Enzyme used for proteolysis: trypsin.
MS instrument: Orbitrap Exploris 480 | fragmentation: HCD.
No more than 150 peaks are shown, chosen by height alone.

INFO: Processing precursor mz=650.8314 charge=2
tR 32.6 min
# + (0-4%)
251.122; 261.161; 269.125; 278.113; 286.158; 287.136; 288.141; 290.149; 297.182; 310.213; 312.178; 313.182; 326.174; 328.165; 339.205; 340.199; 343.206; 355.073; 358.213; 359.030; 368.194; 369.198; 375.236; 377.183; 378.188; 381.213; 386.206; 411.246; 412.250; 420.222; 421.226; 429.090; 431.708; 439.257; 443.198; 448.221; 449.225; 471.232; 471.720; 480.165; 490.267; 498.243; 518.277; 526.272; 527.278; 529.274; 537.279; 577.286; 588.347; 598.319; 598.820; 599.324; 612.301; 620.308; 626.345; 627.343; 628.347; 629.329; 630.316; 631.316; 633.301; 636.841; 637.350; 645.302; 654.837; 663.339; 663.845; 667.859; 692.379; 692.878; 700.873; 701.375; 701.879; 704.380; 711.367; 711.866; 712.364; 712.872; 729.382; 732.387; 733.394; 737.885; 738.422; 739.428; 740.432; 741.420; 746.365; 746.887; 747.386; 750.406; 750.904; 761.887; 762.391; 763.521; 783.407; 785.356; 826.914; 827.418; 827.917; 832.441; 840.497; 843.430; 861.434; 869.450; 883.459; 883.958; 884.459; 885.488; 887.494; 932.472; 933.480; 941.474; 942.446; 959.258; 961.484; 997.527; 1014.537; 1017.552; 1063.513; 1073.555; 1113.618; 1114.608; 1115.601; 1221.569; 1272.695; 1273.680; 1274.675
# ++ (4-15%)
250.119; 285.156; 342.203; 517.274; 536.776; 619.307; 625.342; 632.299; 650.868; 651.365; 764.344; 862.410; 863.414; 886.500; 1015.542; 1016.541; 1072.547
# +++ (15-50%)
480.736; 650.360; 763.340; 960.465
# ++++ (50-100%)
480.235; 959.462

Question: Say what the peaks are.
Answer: 290.149 y2+, 517.274 y4+, 632.299 y5+, 763.340 y6+, 862.410 y7+, 431.708 y7++, 959.462 y8+, 480.235 y8++, 1072.547 y9+, 536.776 y9++, 342.203 b3+, 439.257 b4+, 386.206 y3-NH3+, 471.232 y8-H2O++, 471.720 y8-NH3++, 310.213 int(LPV), 443.198 int(PVMD), 343.206 b3+ isotope, 480.736 y8++ isotope, 518.277 y4+ isotope, 537.279 y9++ isotope, 633.301 y5+ isotope, 764.344 y6+ isotope, 863.414 y7+ isotope, 960.465 y8+ isotope, 1073.555 y9+ isotope

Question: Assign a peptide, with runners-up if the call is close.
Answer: DLLPVMDNLDR
Est. probability: 0.99
Probably mixed in: TATEQVVASMAEIEDVTR (3+, m/z 650.65): 375.236 y3+, 619.307 y5+, 729.382 b7+, 732.387 y6+, 861.434 y7+, 932.472 y8+, 1063.513 y9+